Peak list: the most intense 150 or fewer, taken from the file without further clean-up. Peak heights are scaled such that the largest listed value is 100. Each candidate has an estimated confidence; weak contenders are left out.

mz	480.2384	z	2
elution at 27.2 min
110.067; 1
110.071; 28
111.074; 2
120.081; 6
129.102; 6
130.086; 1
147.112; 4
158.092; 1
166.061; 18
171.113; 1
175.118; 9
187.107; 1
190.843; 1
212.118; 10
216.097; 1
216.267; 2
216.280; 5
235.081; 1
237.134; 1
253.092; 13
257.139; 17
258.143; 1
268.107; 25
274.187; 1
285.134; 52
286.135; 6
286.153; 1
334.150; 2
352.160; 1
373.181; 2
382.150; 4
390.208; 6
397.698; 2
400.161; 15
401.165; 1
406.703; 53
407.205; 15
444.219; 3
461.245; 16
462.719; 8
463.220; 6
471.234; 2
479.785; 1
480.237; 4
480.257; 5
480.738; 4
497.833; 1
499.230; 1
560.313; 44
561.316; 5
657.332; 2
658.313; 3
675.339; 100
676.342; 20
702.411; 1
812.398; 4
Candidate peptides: {"FHDVASQR": "confident"}
Modifications: none
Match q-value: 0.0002
Protein: HDOD domain-containing protein (NAMH_1260, B9L5L5)
Protein positions: 107-114
Order not fixed by the main ion series: S6-Q7
Peak assignments:
675.339	y6
406.703	y7++
285.134	b2
560.313	y5
110.071	imm H
676.342	y6 isotope
257.139	a2
461.245	y4
400.161	b3
407.205	y7++ isotope
253.092	internal-HD
175.118	y1
120.081	imm F
286.135	b2 isotope
390.208	y3
561.316	y5 isotope
812.398	y7
480.237	p++
480.738	p++ isotope
382.150	b3-H2O
658.313	y6-NH3
444.219	y4-NH3
373.181	y3-NH3
657.332	y6-H2O
397.698	y7-H2O++
471.234	p-H2O++
111.074	imm H isotope
286.153	y2-NH3
158.092	y1-NH3
401.165	b3 isotope
216.097	internal-SQ
352.160	internal-HDV
499.230	b4
171.113	internal-VA
258.143	internal-VAS

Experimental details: The sample originates from Nautilia sp. PV-1. Recorded for this sample: strain: PV-1; material: cells; genome: NZ_CP026530. Protease for the digest: trypsin. Tandem mass spectra were obtained on Q Exactive HF.